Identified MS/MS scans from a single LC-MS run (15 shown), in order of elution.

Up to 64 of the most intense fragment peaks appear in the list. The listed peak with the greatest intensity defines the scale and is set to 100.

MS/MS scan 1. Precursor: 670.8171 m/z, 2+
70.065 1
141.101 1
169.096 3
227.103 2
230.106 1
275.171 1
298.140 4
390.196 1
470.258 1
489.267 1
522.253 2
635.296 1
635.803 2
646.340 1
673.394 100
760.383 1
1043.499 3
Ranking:
  APEPADNPTTAEK: 0.90
Backbone bonds with an ion: 5 of 12 | Taxon: Methylotuvimicrobium alcaliphilum | Order taken from the database: P4-D6, P8-K13
Peak labels: 70.065 -> imm P, 141.101 -> a2+, 169.096 -> b2+, 298.140 -> b3+, 522.253 -> y10++, 635.296 -> y12++, 635.803 -> y12++ iso1, 646.340 -> y6+, 760.383 -> y7+, 1043.499 -> y10+

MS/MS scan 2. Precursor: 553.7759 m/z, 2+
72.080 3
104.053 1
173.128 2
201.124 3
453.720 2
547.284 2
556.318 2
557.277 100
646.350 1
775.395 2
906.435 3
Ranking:
  VTMEVSQGQK: 0.90
Backbone bonds with an ion: 4 of 9 | Taxon: Methylotuvimicrobium alcaliphilum | Order taken from the database: V1-T2, S6-K10
Peak labels: 72.080 -> imm V, 104.053 -> imm M, 173.128 -> a2+, 201.124 -> b2+, 453.720 -> y8++, 547.284 -> y5+, 646.350 -> y6+, 775.395 -> y7+, 906.435 -> y8+

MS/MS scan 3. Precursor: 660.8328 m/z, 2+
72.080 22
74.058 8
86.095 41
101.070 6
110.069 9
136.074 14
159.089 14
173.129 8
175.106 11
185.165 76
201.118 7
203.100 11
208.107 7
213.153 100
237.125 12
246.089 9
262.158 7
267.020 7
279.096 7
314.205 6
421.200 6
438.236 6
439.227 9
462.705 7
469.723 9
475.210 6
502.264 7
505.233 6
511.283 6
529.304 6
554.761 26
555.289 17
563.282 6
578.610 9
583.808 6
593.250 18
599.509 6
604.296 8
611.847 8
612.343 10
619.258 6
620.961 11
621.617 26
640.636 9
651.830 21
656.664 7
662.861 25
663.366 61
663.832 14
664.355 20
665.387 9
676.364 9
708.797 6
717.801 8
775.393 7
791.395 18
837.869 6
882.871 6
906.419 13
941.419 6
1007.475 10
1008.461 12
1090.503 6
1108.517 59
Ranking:
  IVTTDDPDVAFK: 0.99
Backbone bonds with an ion: 6 of 11 | Taxon: Methylotuvimicrobium alcaliphilum | Order taken from the database: P7-K12
Peak labels: 72.080 -> imm V, 86.095 -> imm L/I, 185.165 -> a2+, 314.205 -> b3+, 554.761 -> y10++, 604.296 -> y11++, 651.830 -> prec-H2O++, 676.364 -> y6+, 791.395 -> y7+, 906.419 -> y8+, 1007.475 -> y9+, 1090.503 -> y10-H2O+, 1108.517 -> y10+

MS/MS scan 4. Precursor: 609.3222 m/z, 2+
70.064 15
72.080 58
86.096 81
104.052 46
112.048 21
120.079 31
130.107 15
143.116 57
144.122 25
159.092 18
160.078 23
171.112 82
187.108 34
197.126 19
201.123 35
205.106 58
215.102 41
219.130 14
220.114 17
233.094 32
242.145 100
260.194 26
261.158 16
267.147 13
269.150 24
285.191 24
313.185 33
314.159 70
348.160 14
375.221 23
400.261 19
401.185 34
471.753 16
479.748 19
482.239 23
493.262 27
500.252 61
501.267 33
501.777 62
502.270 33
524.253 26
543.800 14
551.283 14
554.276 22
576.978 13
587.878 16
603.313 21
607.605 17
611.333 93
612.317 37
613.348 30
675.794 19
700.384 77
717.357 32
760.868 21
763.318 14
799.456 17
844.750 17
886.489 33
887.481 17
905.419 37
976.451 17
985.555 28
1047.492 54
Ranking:
  MTVSVPEEVVK: 0.99
Backbone bonds with an ion: 5 of 10 | Taxon: Methylotuvimicrobium alcaliphilum | Order taken from the database: P6-K11
Peak labels: 70.064 -> imm P, 72.080 -> imm V, 104.052 -> imm M, 233.094 -> b2+, 314.159 -> b3-H2O+, 401.185 -> b4-H2O+, 500.252 -> b5-H2O+, 543.800 -> y10++, 554.276 -> int. PEEVV, 700.384 -> y6+, 799.456 -> y7+, 886.489 -> y8+, 985.555 -> y9+

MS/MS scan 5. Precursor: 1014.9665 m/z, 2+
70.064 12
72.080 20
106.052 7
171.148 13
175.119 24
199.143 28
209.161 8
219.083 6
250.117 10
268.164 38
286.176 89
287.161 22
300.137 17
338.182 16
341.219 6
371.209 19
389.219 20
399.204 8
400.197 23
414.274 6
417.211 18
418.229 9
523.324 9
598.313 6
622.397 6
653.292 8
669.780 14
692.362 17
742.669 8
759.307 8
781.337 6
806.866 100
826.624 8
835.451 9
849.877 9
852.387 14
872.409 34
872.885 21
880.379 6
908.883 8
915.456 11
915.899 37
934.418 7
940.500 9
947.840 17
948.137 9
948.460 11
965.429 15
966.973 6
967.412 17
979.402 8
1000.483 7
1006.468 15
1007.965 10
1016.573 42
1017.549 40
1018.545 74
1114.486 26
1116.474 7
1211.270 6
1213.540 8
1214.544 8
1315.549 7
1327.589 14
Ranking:
  VVSMPSTNVFDAQDEAYR: 0.99
Backbone bonds with an ion: 13 of 17 | Taxon: Methylotuvimicrobium alcaliphilum | Order taken from the database: P5-T7, D14-A16
Peak labels: 70.064 -> imm P, 72.080 -> imm V, 171.148 -> a2+, 175.119 -> y1+, 199.143 -> b2+, 268.164 -> b3-H2O+, 286.176 -> b3+, 338.182 -> y2+, 389.219 -> a4+, 399.204 -> b4-H2O+, 417.211 -> b4+, 653.292 -> y5+, 781.337 -> y6+, 806.866 -> y14++, 852.387 -> y7+, 915.456 -> b9+, 915.899 -> y16++, 965.429 -> y17++, 967.412 -> y8+, 1006.468 -> prec-NH3++, 1114.486 -> y9+, 1213.540 -> y10+, 1214.544 -> y10+ iso1, 1327.589 -> y11+

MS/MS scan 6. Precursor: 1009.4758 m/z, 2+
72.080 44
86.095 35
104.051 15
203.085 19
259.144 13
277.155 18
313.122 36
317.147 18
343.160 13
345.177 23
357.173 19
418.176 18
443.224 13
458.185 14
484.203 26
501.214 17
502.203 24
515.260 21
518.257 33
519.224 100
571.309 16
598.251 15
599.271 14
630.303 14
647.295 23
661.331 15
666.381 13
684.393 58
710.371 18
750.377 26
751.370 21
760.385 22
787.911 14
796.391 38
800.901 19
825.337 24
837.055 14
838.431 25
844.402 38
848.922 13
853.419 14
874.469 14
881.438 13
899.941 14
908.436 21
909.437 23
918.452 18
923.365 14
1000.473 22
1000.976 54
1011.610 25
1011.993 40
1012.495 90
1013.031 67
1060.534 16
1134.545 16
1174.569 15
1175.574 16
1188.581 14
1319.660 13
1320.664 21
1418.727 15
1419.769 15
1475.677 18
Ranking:
  AMTNTPDIDWLLENQEK: 0.90
Backbone bonds with an ion: 7 of 16 | Taxon: Methylotuvimicrobium alcaliphilum | Order taken from the database: A1-M2, T3-N4, P6-I8, D9-L11, N14-K17
Peak labels: 86.095 -> imm L/I, 104.051 -> imm M, 203.085 -> b2+, 317.147 -> int. TNT, 418.176 -> b4+, 501.214 -> b5-H2O+, 502.203 -> b5-NH3+, 518.257 -> y4+, 519.224 -> b5+, 647.295 -> y5+, 750.377 -> y12++, 760.385 -> y6+, 800.901 -> y13++, 844.402 -> b8+, 848.922 -> y14-H2O++, 899.941 -> y15-NH3++, 908.436 -> y15++, 1000.473 -> prec-H2O++, 1000.976 -> prec-NH3++, 1174.569 -> y9+, 1175.574 -> y9+ iso1

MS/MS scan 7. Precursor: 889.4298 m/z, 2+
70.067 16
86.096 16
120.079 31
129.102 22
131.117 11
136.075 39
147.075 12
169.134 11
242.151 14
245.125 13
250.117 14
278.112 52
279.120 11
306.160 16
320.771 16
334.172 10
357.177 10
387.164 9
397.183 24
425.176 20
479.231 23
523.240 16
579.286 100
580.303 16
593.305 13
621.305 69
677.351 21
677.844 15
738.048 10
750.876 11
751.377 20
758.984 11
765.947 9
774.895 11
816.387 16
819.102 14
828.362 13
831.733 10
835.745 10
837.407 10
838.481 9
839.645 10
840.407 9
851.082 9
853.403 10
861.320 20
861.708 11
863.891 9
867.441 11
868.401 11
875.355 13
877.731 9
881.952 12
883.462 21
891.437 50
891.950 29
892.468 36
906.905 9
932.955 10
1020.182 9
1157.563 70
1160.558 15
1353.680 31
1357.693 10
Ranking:
  GGYFPVPPVDSLQDMR: 0.90
Backbone bonds with an ion: 5 of 15 | Taxon: Methylotuvimicrobium alcaliphilum | Order taken from the database: G1-Y3, P5-V6, P7-Q13, M15-R16
Peak labels: 70.067 -> imm P, 86.096 -> imm L/I, 120.079 -> imm F, 136.075 -> imm Y, 242.151 -> int. LQ, 250.117 -> a3+, 278.112 -> b3+, 306.160 -> y2+, 357.177 -> int. LQD, 425.176 -> b4+, 579.286 -> y10++, 593.305 -> a6+, 621.305 -> b6+, 677.351 -> y12++, 750.876 -> y13++, 1157.563 -> y10+, 1353.680 -> y12+, 1357.693 -> b13+

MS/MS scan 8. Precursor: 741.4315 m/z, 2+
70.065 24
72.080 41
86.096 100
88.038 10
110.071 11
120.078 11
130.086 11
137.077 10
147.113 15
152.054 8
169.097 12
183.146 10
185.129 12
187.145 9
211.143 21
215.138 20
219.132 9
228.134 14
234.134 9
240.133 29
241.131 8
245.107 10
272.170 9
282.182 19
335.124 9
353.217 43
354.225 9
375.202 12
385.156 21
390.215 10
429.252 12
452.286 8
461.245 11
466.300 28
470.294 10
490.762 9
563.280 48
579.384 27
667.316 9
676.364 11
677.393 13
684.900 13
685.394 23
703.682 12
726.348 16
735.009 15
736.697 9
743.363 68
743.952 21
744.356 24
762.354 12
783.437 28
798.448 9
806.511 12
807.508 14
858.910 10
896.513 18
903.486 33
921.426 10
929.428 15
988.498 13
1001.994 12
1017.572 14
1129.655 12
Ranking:
  IPAALIGAVLPGDFK: 0.90
Backbone bonds with an ion: 9 of 14 | Taxon: Methylotuvimicrobium alcaliphilum | Order taken from the database: G7-V9, P11-F14
Peak labels: 70.065 -> imm P, 72.080 -> imm V, 86.096 -> imm L/I, 88.038 -> imm D, 120.078 -> imm F, 130.086 -> y1-NH3+, 147.113 -> y1+, 169.097 -> int. PA, 183.146 -> a2+, 185.129 -> int. AL, 211.143 -> b2+, 228.134 -> int. GAV, 240.133 -> int. PAA, 282.182 -> b3+, 353.217 -> b4+, 466.300 -> b5+, 563.280 -> y5+, 579.384 -> b6+, 676.364 -> y6+, 684.900 -> y14++, 806.511 -> b9+, 903.486 -> y9+, 1129.655 -> y11+

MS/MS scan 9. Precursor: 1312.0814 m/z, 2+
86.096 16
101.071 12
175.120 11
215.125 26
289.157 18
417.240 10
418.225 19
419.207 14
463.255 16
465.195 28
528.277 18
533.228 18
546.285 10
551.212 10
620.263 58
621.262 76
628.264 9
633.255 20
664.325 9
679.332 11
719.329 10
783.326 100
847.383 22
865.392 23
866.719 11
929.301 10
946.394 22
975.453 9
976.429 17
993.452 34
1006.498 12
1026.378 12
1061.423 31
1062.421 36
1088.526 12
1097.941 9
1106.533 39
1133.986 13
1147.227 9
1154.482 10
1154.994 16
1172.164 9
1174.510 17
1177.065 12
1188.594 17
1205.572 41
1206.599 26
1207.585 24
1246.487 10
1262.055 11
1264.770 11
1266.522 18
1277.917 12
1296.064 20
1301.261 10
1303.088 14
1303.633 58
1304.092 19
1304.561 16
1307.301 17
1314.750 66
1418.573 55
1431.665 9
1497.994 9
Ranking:
  TLTFTDGEQLVDELDYYSDENR: 0.99
Backbone bonds with an ion: 15 of 21 | Taxon: Methylotuvimicrobium alcaliphilum | Order taken from the database: T1-T3, T5-D6, G7-E8, D12-E13, D19-E20
Peak labels: 86.096 -> imm L/I, 101.071 -> imm Q, 175.120 -> y1+, 289.157 -> y2+, 463.255 -> b4+, 465.195 -> int. TFTD, 533.228 -> y4+, 546.285 -> b5-H2O+, 620.263 -> y5+, 679.332 -> b6+, 783.326 -> y6+, 847.383 -> b8-H2O+, 865.392 -> b8+, 946.394 -> y7+, 975.453 -> b9-H2O+, 976.429 -> b9-NH3+, 993.452 -> b9+, 1061.423 -> y8+, 1062.421 -> y8+ iso1, 1088.526 -> b10-H2O+, 1106.533 -> b10+, 1154.482 -> y19++, 1154.994 -> y19++ iso1, 1174.510 -> y9+, 1188.594 -> b11-NH3+, 1303.088 -> prec-H2O++, 1418.573 -> y11+, 1431.665 -> b13-H2O+

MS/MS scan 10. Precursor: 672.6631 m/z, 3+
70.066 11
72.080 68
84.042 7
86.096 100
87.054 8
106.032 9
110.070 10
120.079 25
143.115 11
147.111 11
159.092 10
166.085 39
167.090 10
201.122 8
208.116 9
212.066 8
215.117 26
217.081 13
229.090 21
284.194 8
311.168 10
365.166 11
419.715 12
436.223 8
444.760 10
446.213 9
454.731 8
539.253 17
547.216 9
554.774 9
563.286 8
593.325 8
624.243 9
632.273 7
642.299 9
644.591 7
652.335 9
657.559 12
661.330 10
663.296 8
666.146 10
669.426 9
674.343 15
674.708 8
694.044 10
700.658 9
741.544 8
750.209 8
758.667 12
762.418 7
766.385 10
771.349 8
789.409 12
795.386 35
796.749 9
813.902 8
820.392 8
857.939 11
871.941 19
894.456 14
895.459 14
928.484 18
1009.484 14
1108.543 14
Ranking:
  NNPGGVLNAAVDVSDAFLDK: 0.90
Backbone bonds with an ion: 10 of 19 | Taxon: Methylotuvimicrobium alcaliphilum | Order taken from the database: P3-V6, S14-D15, A16-D19
Peak labels: 70.066 -> imm P, 72.080 -> imm V, 86.096 -> imm L/I, 87.054 -> a1+, 120.079 -> imm F, 147.111 -> y1+, 212.066 -> b2-NH3+, 229.090 -> b2+, 311.168 -> int. PGGV, 539.253 -> b6+, 554.774 -> y10++, 593.325 -> y5+, 652.335 -> b7+, 766.385 -> b8+, 795.386 -> y7+, 820.392 -> b9-NH3+, 894.456 -> y8+, 895.459 -> y8+ iso1, 1009.484 -> y9+, 1108.543 -> y10+

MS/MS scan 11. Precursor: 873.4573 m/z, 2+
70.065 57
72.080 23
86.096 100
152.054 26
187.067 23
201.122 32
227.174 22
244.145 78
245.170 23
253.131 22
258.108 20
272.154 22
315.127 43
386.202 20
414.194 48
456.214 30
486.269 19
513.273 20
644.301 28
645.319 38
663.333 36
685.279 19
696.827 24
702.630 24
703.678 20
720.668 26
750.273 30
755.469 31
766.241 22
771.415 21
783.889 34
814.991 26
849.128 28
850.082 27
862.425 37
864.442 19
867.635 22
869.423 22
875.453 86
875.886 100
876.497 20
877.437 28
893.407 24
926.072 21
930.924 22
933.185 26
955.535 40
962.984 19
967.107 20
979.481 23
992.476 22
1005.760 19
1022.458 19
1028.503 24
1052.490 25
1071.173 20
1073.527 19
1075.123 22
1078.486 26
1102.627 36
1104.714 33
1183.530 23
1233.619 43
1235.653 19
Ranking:
  VGGEAVMFAEGLIDLPK: 0.90
Backbone bonds with an ion: 6 of 16 | Taxon: Methylotuvimicrobium alcaliphilum | Order taken from the database: V1-A5, G11-K17
Peak labels: 70.065 -> imm P, 72.080 -> imm V, 86.096 -> imm L/I, 258.108 -> int. GEA, 386.202 -> a5+, 414.194 -> b5+, 513.273 -> b6+, 644.301 -> b7+, 755.469 -> y7+, 862.425 -> b9+, 864.442 -> prec-H2O++, 955.535 -> y9+, 1102.627 -> y10+

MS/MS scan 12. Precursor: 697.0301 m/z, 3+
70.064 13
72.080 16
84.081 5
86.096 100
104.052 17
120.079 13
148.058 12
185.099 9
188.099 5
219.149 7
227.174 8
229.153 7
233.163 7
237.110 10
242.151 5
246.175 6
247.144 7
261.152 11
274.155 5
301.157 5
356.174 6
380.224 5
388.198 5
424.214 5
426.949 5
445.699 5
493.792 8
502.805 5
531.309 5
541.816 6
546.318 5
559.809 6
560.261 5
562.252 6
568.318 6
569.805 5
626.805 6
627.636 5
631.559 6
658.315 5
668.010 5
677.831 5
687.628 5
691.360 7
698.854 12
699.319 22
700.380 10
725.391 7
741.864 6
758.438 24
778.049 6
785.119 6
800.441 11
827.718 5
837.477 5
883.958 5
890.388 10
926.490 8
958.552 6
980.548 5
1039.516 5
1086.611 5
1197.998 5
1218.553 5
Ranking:
  VFDAEEQALQSILNGDIVK: 0.90
Backbone bonds with an ion: 8 of 18 | Taxon: Methylotuvimicrobium alcaliphilum | Order taken from the database: V1-F2, D3-E5, E6-A8, L13-N14, G15-K19
Peak labels: 72.080 -> imm V, 84.081 -> imm K-NH3, 86.096 -> imm L/I, 120.079 -> imm F, 219.149 -> a2+, 229.153 -> y2-NH3+, 247.144 -> b2+, 531.309 -> y5+, 562.252 -> b5+, 691.360 -> prec-NH3+++, 758.438 -> y7+, 890.388 -> b8+, 958.552 -> y9+, 1086.611 -> y10+, 1218.553 -> b11+

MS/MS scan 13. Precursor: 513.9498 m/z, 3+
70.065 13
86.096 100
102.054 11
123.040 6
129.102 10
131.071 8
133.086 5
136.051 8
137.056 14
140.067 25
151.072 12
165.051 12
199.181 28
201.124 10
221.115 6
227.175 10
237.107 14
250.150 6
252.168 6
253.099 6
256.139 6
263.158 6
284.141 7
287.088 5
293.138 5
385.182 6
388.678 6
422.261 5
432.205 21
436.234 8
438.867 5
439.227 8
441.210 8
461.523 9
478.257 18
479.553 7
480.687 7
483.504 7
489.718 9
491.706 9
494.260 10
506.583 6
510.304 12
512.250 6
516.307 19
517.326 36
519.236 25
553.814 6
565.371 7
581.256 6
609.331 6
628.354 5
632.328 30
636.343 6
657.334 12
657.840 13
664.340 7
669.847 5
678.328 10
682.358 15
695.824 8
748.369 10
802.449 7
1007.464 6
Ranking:
  LLPWIDGLLDAGEK: 0.90
Backbone bonds with an ion: 4 of 13 | Taxon: Methylotuvimicrobium alcaliphilum | Order taken from the database: P3-W4, I5-L8, D10-K14
Peak labels: 70.065 -> imm P, 86.096 -> imm L/I, 102.054 -> imm E, 129.102 -> y1-H2O+, 199.181 -> a2+, 227.175 -> b2+, 510.304 -> b4+, 512.250 -> int. PWID, 519.236 -> y5+, 632.328 -> y6+, 657.334 -> y12++, 657.840 -> y12++ iso1

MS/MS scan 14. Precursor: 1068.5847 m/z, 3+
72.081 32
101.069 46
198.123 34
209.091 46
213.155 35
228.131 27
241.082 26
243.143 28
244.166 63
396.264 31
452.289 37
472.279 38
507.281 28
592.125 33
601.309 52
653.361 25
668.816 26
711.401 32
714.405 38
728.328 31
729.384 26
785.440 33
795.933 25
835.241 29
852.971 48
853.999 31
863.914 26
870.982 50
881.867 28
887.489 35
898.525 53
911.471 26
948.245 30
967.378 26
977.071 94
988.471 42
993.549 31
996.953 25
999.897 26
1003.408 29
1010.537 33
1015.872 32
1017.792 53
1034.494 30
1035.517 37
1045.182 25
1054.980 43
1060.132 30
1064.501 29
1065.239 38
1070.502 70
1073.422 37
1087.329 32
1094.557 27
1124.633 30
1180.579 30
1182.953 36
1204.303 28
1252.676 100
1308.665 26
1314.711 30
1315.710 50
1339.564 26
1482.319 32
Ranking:
  AEAKPIATEVIEPGAIISVTTDVLALEIDPK: 0.90
Backbone bonds with an ion: 11 of 30 | Taxon: Methylotuvimicrobium alcaliphilum | Order taken from the database: A1-E9, I11-E12, P13-I16, I17-V19, T20-V23, I28-D29, P30-K31
Peak labels: 72.081 -> imm V, 228.131 -> y4-NH3++, 244.166 -> y2+, 452.289 -> int. PGAII, 472.279 -> y4+, 601.309 -> y5+, 714.405 -> y6+, 785.440 -> y7+, 795.933 -> b16++, 887.489 -> b18-NH3++, 898.525 -> y8+, 911.471 -> b9+, 1010.537 -> b10+, 1252.676 -> b12+, 1314.711 -> y12+

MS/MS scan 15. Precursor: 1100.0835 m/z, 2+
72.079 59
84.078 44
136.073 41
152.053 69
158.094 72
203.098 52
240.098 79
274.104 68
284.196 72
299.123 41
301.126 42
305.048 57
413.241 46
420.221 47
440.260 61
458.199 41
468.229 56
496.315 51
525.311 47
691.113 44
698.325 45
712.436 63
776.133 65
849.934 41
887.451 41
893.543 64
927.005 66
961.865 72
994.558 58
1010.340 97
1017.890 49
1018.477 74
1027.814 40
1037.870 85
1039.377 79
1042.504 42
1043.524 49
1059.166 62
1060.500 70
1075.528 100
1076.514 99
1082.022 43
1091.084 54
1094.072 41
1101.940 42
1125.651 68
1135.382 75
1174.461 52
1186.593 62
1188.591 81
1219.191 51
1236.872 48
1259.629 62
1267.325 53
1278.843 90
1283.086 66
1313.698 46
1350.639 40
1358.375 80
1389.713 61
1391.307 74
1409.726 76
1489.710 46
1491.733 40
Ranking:
  IGIEALIETALGMANVEDIAR: 0.90
Backbone bonds with an ion: 9 of 20 | Taxon: Methylotuvimicrobium alcaliphilum | Order taken from the database: G2-I3, A5-I7, E8-T9, A14-R21
Peak labels: 72.079 -> imm V, 158.094 -> y1-NH3+, 284.196 -> b3+, 413.241 -> b4+, 849.934 -> y16-NH3++, 887.451 -> y8+, 1018.477 -> y9+, 1043.524 -> y20++, 1075.528 -> y10+, 1091.084 -> prec-H2O++, 1188.591 -> y11+, 1259.629 -> y12+, 1489.710 -> y14+

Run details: The sample was prepared from Methylotuvimicrobium alcaliphilum 20Z. Conditions of this sample: material: cells; medium: Pi medium with methane. The digest was prepared with trypsin. The spectra were recorded on 6550 iFunnel Q-TOF LC/MS.